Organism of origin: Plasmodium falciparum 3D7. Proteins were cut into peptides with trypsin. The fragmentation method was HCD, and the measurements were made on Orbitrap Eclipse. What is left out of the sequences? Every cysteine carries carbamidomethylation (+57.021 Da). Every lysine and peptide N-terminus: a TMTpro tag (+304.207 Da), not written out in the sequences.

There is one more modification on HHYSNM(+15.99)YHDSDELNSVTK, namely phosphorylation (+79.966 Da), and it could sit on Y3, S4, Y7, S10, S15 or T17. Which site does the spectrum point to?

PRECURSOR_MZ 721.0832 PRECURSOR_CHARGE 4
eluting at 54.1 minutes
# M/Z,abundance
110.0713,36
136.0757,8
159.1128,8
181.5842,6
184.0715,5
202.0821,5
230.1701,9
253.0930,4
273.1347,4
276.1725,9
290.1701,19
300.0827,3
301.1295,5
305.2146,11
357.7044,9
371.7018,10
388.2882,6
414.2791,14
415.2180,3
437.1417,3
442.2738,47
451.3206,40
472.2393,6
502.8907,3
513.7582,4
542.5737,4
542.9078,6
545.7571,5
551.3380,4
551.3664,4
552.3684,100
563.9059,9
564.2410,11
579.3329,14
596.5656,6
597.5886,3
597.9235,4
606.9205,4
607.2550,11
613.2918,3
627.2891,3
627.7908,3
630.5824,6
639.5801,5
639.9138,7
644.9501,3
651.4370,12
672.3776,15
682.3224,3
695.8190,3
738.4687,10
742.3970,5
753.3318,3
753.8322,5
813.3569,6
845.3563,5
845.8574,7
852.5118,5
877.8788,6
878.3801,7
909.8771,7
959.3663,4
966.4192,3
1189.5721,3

A fit to b(7)²⁺ at 627.2891, b(8)²⁺ at 695.8190 and b(9)²⁺ at 753.3318 is obtained with S10 and not with Y7. ion(s): b(11)³⁺ at 596.5656, y(4) at 738.4687 and y(5) at 852.5118 | fits: S10 | does not fit: S15. b(5)²⁺ at 472.2393, b(6)²⁺ at 545.7571 and b(9)²⁺ at 753.3318 can be matched with the modification on S10, but not with it on S4. Modification site S10, peptide HHYSNM(+15.99)YHDS(+79.97)DELNSVTK.

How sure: 0.99
Ions assigned:
110.0713  immonium H
136.0757  immonium Y
184.0715  int. SN-H2O
202.0821  int. SN
253.0930  int. HD
273.1347  int. HY-CO
290.1701  b(2)²⁺
301.1295  int. HY
305.2146  whole tag
371.7018  b(3)²⁺
414.2791  a(1)
415.2180  b(4)²⁺
442.2738  b(1)
451.3206  y(1)
472.2393  b(5)²⁺
545.7571  b(6)²⁺
551.3380  a(2)
552.3684  y(2)
579.3329  b(2)
596.5656  b(11)³⁺
627.2891  b(7)²⁺
627.7908  b(7)²⁺ iso1
639.5801  b(12)³⁺
639.9138  b(12)³⁺ iso1
651.4370  y(3)
695.8190  b(8)²⁺
738.4687  y(4)
742.3970  b(3)
753.3318  b(9)²⁺
753.8322  b(9)²⁺ iso1
845.3563  b(11)-H3PO4²⁺
845.8574  b(11)-H3PO4²⁺ iso1
852.5118  y(5)
909.8771  b(12)-H3PO4²⁺
966.4192  b(13)-H3PO4²⁺
1189.5721  b(7)-CH4SO